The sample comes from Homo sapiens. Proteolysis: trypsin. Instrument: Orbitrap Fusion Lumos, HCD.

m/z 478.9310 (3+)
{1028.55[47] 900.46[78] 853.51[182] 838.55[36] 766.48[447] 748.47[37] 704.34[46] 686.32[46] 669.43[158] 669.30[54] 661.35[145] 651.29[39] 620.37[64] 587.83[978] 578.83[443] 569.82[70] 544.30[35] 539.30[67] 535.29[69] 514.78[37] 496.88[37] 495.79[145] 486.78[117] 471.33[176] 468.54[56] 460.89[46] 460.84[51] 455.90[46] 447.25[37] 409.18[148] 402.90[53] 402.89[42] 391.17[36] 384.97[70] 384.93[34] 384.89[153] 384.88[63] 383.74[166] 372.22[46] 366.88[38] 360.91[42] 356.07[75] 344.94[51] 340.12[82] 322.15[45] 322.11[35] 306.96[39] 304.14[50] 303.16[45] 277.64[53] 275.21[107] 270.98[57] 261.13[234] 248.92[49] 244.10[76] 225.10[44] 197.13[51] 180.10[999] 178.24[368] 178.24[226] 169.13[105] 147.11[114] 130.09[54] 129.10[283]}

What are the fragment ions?
147.11: y1, 275.21: y2, 471.33: y4, 669.43: y6, 766.48: y7, 383.74: y7(2+), 853.51: y8, 495.79: y9(2+), 539.30: y10(2+), 587.83: y11(2+), 661.35: y12(2+), 261.13: b2, 669.30: b6, 129.10: y1-18, 130.09: y1-17, 748.47: y7-18, 486.78: y9-18(2+), 578.83: y11-18(2+), 197.13: b2-64, 651.29: b6-18, 900.46: b9-64, 225.10: internal SH, 304.14: internal PSH-18, 322.15: internal PSH, 409.18: internal PSHS, 620.37: internal PPTPVK

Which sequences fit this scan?
LM(+15.99)PSHSPPTPVKK [confident]

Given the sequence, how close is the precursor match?
That is an error of +0.8 ppm, since the calculated m/z is 478.9306.

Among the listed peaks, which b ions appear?
b2 and b6.

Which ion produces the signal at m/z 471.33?
m/z 471.33 represents y4, namely the last 4 residues (PVKK), charge 1+.

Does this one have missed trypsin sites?
1, after K12.